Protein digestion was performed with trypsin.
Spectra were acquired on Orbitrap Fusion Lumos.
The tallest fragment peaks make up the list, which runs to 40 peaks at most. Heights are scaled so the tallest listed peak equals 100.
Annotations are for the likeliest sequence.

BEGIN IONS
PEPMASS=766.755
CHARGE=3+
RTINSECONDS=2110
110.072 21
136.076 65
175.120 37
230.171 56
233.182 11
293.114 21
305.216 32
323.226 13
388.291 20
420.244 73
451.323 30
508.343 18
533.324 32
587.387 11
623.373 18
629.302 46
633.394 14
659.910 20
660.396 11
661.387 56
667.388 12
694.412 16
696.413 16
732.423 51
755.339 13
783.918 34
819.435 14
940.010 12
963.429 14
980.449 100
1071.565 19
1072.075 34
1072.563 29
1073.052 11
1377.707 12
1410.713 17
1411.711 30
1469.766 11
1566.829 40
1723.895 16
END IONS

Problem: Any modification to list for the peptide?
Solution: Yes, this peptide has a TMTpro tag on the N-terminus, a TMTpro tag on K7, carbamidomethylation on C10 and carbamidomethylation on C12.

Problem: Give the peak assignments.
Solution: y1 175.120; y5 755.339; y7 980.449; y9 1469.766; y10 1566.829; y10(2+) 783.918; y11(2+) 819.435; y13(2+) 940.010; b1 420.244; b2 533.324; b3 661.387; b4 732.423; b7(2+) 659.910; y7-NH3 963.429; a3 633.394; int PGK(tmtpro) 587.387; whole tag 305.216

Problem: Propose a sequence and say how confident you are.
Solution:
#1 (tmtpro)-DIQAPGK(tmtpro)PQC(cam)FC(cam)LR (confident)

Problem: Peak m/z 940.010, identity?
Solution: m/z: 940.010 | Ion: y13(2+) | Description: the last 13 residues (IQAPGKPQCFCLR), charge 2+

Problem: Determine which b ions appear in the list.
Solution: b1, b2, b3, b4 and b7.

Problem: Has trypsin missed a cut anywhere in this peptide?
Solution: Missed sites: 0.

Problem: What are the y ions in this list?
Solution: y1, y5, y7, y9, y10, y11 and y13.